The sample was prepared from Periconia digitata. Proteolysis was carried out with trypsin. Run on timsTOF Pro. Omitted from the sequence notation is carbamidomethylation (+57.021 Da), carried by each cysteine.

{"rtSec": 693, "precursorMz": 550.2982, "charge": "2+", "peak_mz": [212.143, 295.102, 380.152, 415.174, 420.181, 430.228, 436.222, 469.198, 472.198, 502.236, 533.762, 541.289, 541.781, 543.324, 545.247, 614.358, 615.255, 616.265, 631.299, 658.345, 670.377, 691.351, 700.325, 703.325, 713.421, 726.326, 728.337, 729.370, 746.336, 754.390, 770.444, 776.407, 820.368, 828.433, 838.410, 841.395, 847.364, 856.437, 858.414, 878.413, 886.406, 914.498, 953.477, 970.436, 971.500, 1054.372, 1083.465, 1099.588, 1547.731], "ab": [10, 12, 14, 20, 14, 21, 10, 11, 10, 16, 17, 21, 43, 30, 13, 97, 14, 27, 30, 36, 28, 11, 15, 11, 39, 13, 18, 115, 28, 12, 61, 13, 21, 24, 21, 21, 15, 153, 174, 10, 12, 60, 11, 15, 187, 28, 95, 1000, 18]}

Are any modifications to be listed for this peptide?
No reportable modification.

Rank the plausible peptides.
- KLEALDGEPK	high

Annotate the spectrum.
y4 430.228
parent-H2O++ 541.289
parent-NH3++ 541.781
y5 545.247
y6 658.345
b6 670.377
y7 729.370
y8-NH3 841.395
b8 856.437
y8 858.414
b9 953.477
y9 971.500
parent 1099.588

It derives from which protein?
Non-heme halogenase (PDIGIT_LOCUS13718, A0A9W4UPH7), residues 457 to 466.